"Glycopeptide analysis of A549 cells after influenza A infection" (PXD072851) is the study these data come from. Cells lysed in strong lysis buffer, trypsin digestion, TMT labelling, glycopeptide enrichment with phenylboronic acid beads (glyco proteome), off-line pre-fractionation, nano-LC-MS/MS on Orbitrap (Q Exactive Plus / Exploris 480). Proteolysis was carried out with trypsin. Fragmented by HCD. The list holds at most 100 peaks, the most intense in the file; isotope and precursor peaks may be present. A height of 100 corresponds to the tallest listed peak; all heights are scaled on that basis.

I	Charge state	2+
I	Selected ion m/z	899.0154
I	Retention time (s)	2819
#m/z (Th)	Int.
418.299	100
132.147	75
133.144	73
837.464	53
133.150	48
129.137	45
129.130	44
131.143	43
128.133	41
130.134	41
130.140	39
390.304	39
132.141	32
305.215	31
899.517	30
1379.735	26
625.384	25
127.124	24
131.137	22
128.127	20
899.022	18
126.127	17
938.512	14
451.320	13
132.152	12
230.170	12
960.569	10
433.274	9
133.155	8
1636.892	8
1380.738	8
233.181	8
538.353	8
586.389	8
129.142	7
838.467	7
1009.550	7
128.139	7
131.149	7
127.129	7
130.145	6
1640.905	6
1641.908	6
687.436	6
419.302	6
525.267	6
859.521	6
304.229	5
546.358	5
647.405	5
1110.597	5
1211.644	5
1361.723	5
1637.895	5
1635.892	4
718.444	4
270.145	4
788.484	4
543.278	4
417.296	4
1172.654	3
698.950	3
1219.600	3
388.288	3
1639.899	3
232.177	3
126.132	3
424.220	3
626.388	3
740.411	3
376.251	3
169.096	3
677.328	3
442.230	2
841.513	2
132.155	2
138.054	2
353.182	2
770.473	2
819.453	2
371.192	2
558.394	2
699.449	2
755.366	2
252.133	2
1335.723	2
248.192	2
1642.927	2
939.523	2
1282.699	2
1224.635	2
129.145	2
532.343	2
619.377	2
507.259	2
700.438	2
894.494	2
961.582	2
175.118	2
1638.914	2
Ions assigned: reporter = 126.127, reporter = 126.132, reporter = 127.124, reporter = 127.129, reporter = 128.127, reporter = 128.133, reporter = 128.139, reporter = 129.130, reporter = 129.137, reporter = 129.142, reporter = 129.145, reporter = 130.134, reporter = 130.140, reporter = 130.145, reporter = 131.137, reporter = 131.143, reporter = 131.149, reporter = 132.141, reporter = 132.147, reporter = 132.152, reporter = 133.144, reporter = 133.150, reporter = 133.155, int PA = 169.096, int PAT-H2O = 252.133, int PAT = 270.145, whole tag = 305.215, int PATT = 371.192, a1 = 390.304, b1 = 418.299, b1 13C = 419.302, int PATTA = 442.230, y1 = 451.320, y2 = 538.353, int PATTAT = 543.278, a3 = 558.394, b3 = 586.389, y3 = 625.384, y3 13C = 626.388, b4 = 687.436, y4 = 740.411, b5-H2O = 770.473, b5 = 788.484, y5-H2O = 819.453, y5 = 837.464, y5 13C = 838.467, b6-H2O = 841.513, b6 = 859.521, precursor 2+ = 899.022, precursor 2+ 13C = 899.517, y6 = 938.512, y6 13C = 939.523, b7 = 960.569, y7 = 1009.550, y8 = 1110.597, b9 = 1172.654, y9 = 1211.644, y11-H2O = 1361.723, y11 = 1379.735, y11 13C = 1380.738
Interpretation: [TMTpro]-LPATTATPDSSK[TMTpro] [near certain, 99%]
Mods: a TMTpro tag on the N-terminus and a TMTpro tag on K12
Formula: C66[13C]14H135N15[15N]4O26
Calculated mass: 1796.0177 Da
Mass error: -0.8 ppm
Matched intensity: 88%
Bonds covered: 10 of 11
Protein match: SH3 domain-containing kinase-binding protein 1 (SH3KBP1, Q96B97)
Taxon: Homo sapiens
Order not shown by the fragments: P2-A3